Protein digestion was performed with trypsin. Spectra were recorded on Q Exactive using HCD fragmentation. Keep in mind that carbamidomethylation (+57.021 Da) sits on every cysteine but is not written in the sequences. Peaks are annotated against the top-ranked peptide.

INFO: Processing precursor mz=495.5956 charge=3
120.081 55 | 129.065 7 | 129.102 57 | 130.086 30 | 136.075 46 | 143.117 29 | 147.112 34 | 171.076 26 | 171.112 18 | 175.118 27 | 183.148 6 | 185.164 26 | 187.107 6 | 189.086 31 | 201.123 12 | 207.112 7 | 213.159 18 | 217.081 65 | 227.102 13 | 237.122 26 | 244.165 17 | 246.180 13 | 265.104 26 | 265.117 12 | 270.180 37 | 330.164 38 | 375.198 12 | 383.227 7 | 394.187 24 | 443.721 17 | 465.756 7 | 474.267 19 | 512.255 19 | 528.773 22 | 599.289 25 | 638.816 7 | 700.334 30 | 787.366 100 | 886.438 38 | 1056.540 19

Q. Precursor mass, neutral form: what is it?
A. 1483.765 Da, from (m/z − 1.00728) × 3.

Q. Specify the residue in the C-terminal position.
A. Arginine, written R.

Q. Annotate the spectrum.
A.
* 143.12 = GL-CO internal
* 171.11 = GL internal
* 175.12 = y1
* 185.16 = LV-CO internal
* 187.11 = VS internal
* 189.09 = a2
* 213.16 = LV internal
* 217.08 = b2
* 270.18 = LVG internal
* 330.16 = b3
* 375.20 = y3
* 394.19 = y7++
* 443.72 = y8++
* 512.26 = y4
* 528.77 = y10++
* 599.29 = y5
* 700.33 = y6
* 787.37 = y7
* 886.44 = y8
* 1056.54 = y10

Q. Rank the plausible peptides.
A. TDLVGLVSTSHAER (very strong, 99%)

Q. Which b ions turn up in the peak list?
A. b2 and b3.

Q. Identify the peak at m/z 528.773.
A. The ion at m/z 528.773 is y10++, corresponding to the last 10 residues (GLVSTSHAER), charge 2+.

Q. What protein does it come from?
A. Dolichyl-diphosphooligosaccharide--protein glycosyltransferase subunit 1 (OST1, P41543), residues 305 to 318.